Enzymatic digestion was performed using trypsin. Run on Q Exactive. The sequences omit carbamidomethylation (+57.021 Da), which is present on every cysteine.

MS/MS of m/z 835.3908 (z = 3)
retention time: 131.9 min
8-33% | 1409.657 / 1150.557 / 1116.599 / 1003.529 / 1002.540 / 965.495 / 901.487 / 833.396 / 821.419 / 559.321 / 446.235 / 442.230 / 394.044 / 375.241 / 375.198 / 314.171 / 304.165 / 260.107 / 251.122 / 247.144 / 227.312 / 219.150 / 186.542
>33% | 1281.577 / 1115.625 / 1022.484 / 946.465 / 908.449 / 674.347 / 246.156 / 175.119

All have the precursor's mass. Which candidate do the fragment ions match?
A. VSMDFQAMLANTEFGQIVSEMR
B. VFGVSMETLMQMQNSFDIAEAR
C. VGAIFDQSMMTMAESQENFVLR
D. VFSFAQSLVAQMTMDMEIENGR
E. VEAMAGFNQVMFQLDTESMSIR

(B)

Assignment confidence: 99%
Peaks accounted for:
y9 1022.484
y8 908.449
y1 175.119
y2 246.156
y6 674.347
y11 1281.577
b9-H2O 946.465
b3 304.165
b2 247.144
internal MQ 260.107
y7 821.419
a2 219.150
y4 446.235
y3 375.198
y12 1409.657
y10 1150.557
internal IAE 314.171
b8-H2O 833.396
y5 559.321